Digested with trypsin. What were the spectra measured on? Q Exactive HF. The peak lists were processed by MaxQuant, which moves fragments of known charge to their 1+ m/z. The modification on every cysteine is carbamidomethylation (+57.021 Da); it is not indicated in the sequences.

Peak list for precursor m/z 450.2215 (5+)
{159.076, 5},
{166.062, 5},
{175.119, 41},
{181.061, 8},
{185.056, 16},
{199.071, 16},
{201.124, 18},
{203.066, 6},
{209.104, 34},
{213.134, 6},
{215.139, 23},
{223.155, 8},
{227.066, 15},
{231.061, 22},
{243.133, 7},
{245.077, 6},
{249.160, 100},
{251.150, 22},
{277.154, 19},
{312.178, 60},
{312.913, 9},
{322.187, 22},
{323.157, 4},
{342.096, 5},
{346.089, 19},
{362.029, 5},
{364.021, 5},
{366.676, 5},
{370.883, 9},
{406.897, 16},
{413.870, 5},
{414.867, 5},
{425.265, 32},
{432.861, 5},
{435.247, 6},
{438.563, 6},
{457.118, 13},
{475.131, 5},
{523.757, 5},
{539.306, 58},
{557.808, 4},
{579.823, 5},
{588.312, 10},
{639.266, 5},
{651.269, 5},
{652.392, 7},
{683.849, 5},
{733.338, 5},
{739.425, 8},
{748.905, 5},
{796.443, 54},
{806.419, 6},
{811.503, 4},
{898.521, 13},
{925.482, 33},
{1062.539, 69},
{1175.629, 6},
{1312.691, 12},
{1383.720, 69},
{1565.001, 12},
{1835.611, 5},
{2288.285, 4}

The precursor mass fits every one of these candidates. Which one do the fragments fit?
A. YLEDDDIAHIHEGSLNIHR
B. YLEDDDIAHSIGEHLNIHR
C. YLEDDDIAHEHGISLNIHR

A, i.e. YLEDDDIAHIHEGSLNIHR. Totals of matched b and y ions: 17 for A, 13 for B and 14 for C.

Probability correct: 0.99
Assigned peaks:
175.119 → y1
201.124 → SL internal
203.066 → DD-28 internal
209.104 → AH internal
213.134 → y3(2+)
215.139 → LE-28 internal
223.155 → HI-28 internal
227.066 → ED-18 internal
231.061 → DD internal
243.133 → LE internal
245.077 → ED internal
249.160 → a2
251.150 → HI internal
277.154 → b2
312.178 → y2
322.187 → IAH internal
346.089 → DDD internal
425.265 → y3
475.131 → EDDD internal
539.306 → y4
588.312 → y10(2+)
652.392 → y5
683.849 → y12-17(2+)
739.425 → y6
748.905 → y13(2+)
796.443 → y7
806.419 → y14(2+)
925.482 → y8
1062.539 → y9
1175.629 → y10
1312.691 → y11
1383.720 → y12